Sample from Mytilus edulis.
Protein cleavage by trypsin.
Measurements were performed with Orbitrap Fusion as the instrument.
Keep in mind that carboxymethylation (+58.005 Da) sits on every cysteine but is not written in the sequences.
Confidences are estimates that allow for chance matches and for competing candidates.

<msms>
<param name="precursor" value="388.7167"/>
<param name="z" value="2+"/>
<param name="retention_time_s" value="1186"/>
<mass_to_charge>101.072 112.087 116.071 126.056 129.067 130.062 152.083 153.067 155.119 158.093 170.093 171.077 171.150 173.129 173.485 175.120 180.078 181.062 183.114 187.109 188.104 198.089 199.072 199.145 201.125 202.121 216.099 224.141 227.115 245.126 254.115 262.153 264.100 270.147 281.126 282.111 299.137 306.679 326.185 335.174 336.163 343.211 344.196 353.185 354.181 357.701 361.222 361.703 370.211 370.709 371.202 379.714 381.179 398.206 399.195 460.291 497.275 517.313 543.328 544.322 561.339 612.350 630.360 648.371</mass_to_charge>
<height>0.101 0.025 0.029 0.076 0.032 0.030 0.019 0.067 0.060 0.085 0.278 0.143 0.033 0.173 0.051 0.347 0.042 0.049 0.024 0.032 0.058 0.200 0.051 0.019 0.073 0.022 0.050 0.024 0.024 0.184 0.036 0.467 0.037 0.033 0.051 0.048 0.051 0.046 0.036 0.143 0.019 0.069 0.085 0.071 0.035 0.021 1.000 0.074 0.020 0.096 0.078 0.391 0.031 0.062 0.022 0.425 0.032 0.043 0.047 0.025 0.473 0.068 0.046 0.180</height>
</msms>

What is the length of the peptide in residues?
A total of 7 residues.

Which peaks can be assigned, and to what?
361.222 [y3], 561.339 [y5], 262.153 [y2], 460.291 [y4], 379.714 [precursor-H2O²⁺], 175.120 [y1], 198.089 [b2-H2O], 245.126 [y2-NH3], 648.371 [y6], 173.129 [TV-CO internal], 101.072 [a1], 344.196 [y3-NH3], 158.093 [y1-NH3], 201.125 [TV internal], 343.211 [y3-H2O], 398.206 [b4-H2O], 188.104 [a2], 199.072 [b2-NH3], 299.137 [b3-H2O], 216.099 [b2], 543.328 [y5-H2O], 630.360 [y6-H2O], 171.150 [VV-CO internal], 497.275 [b5-H2O], 187.109 [VS internal], 112.087 [imm. R-NH3], 183.114 [TV-H2O internal], 399.195 [b4-NH3], 199.145 [VV internal]

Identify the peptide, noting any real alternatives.
QSTVVSR (high, 99%)

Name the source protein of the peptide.
Uncharacterized protein (MEDL_48358, A0A8S3TQ41), residues 39 to 45 (other genes whose proteins hold it: 1).